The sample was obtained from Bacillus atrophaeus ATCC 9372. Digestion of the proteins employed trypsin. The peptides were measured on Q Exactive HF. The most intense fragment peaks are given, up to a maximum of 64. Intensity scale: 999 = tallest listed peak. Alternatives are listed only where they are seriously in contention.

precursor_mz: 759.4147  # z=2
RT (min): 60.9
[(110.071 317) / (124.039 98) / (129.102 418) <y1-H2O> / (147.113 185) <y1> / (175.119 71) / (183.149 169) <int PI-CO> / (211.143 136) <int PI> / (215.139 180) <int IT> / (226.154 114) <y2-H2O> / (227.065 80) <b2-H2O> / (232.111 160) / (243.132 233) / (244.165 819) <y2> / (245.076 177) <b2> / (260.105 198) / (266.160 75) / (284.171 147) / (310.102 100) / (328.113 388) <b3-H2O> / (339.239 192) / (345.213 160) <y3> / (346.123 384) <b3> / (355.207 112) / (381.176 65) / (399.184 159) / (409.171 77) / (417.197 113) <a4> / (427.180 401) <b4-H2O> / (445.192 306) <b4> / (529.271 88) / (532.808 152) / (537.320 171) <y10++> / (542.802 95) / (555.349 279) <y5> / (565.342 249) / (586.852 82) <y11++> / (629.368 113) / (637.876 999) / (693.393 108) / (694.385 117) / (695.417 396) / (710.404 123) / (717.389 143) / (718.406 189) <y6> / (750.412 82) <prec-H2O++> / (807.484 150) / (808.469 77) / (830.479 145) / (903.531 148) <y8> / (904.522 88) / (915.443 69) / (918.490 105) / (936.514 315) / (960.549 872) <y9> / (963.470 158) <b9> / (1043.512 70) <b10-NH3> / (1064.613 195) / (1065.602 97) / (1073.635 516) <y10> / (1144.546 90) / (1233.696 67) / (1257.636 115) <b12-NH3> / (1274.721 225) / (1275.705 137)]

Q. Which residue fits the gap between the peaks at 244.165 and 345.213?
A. The spacing comes out at 101.048. That corresponds to threonine (T), residue mass 101.048.

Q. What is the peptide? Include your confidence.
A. EDTVIGGKYPITPK
How sure: very high
Competing matches: -

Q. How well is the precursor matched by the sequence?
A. The error is +0.7 ppm relative to the theoretical m/z of 759.4141.

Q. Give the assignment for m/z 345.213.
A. The peak at m/z 345.213 is y3: the last 3 residues (TPK), charge 1+.